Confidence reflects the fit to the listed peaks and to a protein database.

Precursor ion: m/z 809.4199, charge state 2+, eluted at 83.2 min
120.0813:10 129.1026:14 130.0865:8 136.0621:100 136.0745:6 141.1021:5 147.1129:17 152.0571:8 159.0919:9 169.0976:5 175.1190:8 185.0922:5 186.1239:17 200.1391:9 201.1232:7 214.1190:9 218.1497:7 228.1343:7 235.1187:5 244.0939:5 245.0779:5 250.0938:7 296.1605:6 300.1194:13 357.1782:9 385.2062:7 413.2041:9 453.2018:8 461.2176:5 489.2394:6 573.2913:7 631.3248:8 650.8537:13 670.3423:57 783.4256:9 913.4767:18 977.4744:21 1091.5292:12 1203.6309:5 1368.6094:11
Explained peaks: 147.1129 y1, 977.4744 y9, 489.2394 y9^2, 1203.6309 y11, 214.1190 b2, 129.1026 y1-H2O, 130.0865 y1-NH3, 913.4767 y9-CH4SO, 186.1239 a2
Assignment: NVGGSLLPM[Oxidation]ASNSVQK [probable]
Elemental formula: C67H116N20O24S
Calculated mass: 1616.8192 Da
Matched intensity: 23%
Bonds covered: 4 of 15
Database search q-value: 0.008
Protein: Embryonic developmental protein tofu-6 (tofu-6, Q09293)
Residues: 92-107
Order not fixed by the main ion series: N1-V2, G3-S5, P8-Q15

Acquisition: Species listed for the study: Caenorhabditis elegans and Homo sapiens. Enzyme used for proteolysis: trypsin. Fragmentation was carried out by HCD, with Q Exactive HF as the instrument.